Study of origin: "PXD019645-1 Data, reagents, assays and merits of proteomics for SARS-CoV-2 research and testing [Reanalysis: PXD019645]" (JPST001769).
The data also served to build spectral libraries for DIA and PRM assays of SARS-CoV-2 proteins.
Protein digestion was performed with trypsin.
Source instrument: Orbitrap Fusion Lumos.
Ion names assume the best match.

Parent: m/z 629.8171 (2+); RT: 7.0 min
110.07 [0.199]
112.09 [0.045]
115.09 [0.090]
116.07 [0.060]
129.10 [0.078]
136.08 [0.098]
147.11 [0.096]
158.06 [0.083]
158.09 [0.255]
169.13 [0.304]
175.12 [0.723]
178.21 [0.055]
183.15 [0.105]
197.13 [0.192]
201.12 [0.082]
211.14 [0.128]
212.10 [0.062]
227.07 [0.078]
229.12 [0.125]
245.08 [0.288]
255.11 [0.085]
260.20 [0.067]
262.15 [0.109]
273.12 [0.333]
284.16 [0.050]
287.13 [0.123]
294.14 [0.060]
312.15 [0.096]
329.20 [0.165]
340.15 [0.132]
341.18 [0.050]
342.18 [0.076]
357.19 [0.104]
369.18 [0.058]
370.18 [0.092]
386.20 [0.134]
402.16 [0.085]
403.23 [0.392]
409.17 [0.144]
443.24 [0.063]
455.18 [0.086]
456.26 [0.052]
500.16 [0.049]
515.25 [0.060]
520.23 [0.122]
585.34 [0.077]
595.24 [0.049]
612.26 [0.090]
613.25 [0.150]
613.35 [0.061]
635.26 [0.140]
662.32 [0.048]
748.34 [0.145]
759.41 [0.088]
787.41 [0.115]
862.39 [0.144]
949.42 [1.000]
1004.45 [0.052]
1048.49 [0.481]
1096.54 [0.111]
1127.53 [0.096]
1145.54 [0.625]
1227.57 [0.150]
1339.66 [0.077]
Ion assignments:
R-NH3 immonium 112.09
y1-NH3 158.09
internal-PV-CO 169.13
y1 175.12
a2 183.15
internal-PV 197.13
internal-LD-CO 201.12
b2 211.14
internal-DE-H2O 227.07
internal-LD 229.12
internal-DE 245.08
y2 262.15
internal-PVS 284.16
y4 520.23
y5 635.26
y6 748.34
y7 862.39
y8 949.42
y9 1048.49
y10-H2O 1127.53
y10 1145.54
Proposed sequence: IPVSNLDEESR (prob. 0.99)
Explained intensity: 54%; Backbone bonds with an ion: 9 of 10; Observed mass: 1257.620 Da; Order taken from the database: none